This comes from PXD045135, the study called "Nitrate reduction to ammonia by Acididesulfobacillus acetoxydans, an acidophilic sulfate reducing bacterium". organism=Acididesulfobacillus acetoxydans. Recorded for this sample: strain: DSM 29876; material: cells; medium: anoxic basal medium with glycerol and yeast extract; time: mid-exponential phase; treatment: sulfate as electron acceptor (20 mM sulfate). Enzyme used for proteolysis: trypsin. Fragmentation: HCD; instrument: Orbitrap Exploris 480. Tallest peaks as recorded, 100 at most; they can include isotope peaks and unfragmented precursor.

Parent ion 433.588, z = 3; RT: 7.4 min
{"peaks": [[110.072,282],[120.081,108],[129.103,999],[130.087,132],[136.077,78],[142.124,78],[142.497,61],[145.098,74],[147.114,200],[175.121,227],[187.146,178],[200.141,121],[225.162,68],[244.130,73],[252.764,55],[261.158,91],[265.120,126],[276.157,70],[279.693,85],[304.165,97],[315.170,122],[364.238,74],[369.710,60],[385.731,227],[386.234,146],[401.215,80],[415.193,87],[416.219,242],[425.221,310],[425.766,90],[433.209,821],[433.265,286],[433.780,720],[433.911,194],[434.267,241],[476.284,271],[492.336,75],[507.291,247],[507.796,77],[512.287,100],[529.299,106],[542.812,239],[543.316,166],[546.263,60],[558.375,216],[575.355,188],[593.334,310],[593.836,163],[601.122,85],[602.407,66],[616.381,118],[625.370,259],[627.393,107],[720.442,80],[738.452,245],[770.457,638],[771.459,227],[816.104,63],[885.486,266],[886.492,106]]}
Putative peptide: LTAKDPDALRAK
Est. probability: 0.99
Could also be: n/a
Mods: none; Calculated monoisotopic mass: 1297.7354 Da; Bonds covered: 7 of 11; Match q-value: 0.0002; Source protein: Pyruvate, phosphate dikinase (DEACI_1288, A0A8S0X7P4); Protein's organism: Acididesulfobacillus acetoxydans; Measured neutral mass: 1297.742 Da; Residues whose order the peaks leave open: P6-D7, A8-A11
Annotated peaks:
147.11 → y1
558.38 → y5
279.69 → y5^2
770.46 → y7
385.73 → y7^2
885.49 → y8
507.29 → y9^2
542.81 → y10^2
593.33 → y11^2
529.30 → b5
129.10 → y1-H2O
130.09 → y1-NH3
200.14 → y2-H2O
187.15 → a2
315.17 → internal AKD
416.22 → internal TAKD
386.23 → y7^2 13C
507.80 → y9^2 13C
543.32 → y10^2 13C
593.84 → y11^2 13C
771.46 → y7 13C
886.49 → y8 13C
Likely co-fragmented peptide: KLIHVEK, charge 2, m/z 433.78; its peaks: y2 276.16, b4 492.34, y4 512.29, y5 625.37, b6 720.44, y6 738.45